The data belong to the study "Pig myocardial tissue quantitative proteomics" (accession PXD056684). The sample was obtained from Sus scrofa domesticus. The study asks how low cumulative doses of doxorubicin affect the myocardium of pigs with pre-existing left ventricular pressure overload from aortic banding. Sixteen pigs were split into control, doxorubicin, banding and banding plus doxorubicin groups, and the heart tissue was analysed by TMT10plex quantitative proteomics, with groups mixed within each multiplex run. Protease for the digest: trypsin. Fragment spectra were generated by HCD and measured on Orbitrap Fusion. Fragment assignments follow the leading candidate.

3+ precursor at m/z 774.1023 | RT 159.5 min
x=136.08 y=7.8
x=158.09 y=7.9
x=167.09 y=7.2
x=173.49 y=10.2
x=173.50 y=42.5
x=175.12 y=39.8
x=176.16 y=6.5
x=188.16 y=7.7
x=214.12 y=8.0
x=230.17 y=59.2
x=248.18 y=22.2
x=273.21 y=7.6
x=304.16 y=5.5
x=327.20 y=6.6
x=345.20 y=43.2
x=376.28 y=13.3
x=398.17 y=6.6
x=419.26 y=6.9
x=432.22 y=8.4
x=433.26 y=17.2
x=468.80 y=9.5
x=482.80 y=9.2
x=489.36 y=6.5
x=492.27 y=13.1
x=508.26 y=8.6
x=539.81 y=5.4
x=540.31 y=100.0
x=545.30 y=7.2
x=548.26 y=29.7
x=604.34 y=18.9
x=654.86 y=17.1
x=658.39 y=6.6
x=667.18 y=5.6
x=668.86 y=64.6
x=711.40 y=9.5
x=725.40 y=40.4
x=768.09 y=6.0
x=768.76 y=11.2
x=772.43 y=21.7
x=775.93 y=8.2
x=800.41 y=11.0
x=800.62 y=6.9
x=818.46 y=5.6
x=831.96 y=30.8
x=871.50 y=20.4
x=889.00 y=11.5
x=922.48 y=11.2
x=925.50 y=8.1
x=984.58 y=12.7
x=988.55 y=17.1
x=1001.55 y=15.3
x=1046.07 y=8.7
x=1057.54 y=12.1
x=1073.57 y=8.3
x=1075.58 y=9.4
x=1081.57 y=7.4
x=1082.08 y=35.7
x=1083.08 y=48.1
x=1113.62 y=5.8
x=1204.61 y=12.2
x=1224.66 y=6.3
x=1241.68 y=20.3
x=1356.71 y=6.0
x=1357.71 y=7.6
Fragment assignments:
| m/z | ion |
|---|---|
| 175.12 | y_1 +R |
| 304.16 | y_2 +E |
| 432.22 | y_3 +Q |
| 545.30 | y_4 +I |
| 658.39 | y_5 +I |
| 772.43 | y_6 +N |
| 871.50 | y_7 +V |
| 984.58 | y_8 +I |
| 1113.62 | y_9 +E |
| 1241.68 | y_10 +Q |
| 1356.71 | y_11 +D |
| 988.55 | y_14++ +YK(tmt)V |
| 345.20 | b_1 +(tmt)-D |
| 508.26 | b_2 +Y |
| 433.26 | b_3++ +K(tmt) |
| 482.80 | b_4++ +V |
| 540.31 | b_5++ +D |
| 604.34 | b_6++ +Q |
| 668.86 | b_7++ +E |
| 725.40 | b_8++ +I |
| 831.96 | b_10++ +VN |
| 158.09 | y_1-NH3 |
| 1224.66 | y_10-NH3 |
| 768.09 | precursor-H2O+++ |
| 214.12 | internal VN |
| 327.20 | internal IVN |
| 136.08 | immonium Y |
| 230.17 | cleaved tag |
| 1357.71 | y_11 iso1 |
Peptide: (tmt)-DYK(tmt)VDQEIVNIIQER
Assignment confidence: 0.99
Mods: a TMT 6/10/11-plex tag on the N-terminus and a TMT 6/10/11-plex tag on K3; Formula: C97[13C]8H172N24[15N]2O32; Precursor mass error: +0.5 ppm; Matched intensity: 57%; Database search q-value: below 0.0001; Neutral mass: 2319.285 Da; Order not fixed by the main ion series: none